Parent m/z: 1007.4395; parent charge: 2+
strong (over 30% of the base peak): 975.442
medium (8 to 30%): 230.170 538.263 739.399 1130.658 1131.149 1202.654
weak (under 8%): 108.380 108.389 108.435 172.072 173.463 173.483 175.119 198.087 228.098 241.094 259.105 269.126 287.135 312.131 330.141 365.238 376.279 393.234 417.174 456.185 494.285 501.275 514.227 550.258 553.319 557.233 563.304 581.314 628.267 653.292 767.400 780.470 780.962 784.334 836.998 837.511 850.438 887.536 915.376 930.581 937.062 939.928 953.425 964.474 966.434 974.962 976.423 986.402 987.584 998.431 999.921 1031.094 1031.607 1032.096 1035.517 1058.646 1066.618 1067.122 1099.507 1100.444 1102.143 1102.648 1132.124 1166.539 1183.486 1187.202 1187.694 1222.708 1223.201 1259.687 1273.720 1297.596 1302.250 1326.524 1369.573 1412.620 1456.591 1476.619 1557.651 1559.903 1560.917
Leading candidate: (+229.16)-YTSWM(+15.99)NAMMDSFER
Conf.: firm
Modifications: a TMT 6/10/11-plex tag on the N-terminus and oxidation on M5
Theoretical neutral mass: 2012.8633 Da
Error: +0.5 ppm
Neutral mass: 2012.864 Da
Annotation: y1 (175.119), cleaved tag (230.170), y2-NH3 (287.135), a1 (365.238), b1 (393.234), b2 (494.285), y4 (538.263), a3 (553.319), b3-H2O (563.304), b3 (581.314), y5 (653.292), a4 (739.399), b4 (767.400), y6 (784.334), y7 (915.376), b6-CH4SO (964.474), parent-CH4SO^2+ (975.442), y8 (986.402), parent-H2O^2+ (998.431), b7-CH4SO (1035.517), b7 (1099.507), y9 (1100.444), y10-CH4SO (1183.486), b9-CH4SO (1297.596), y11-CH4SO (1369.573), b10-CH4SO (1412.620), b10 (1476.619), y13-CH4SO (1557.651)

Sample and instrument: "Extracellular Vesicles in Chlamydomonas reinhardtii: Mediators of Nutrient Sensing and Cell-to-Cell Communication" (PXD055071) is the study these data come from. Sample: Chlamydomonas reinhardtii. Peptides were produced with trypsin as the protease. Spectra were acquired by HCD fragmentation; the instrument was Orbitrap Fusion.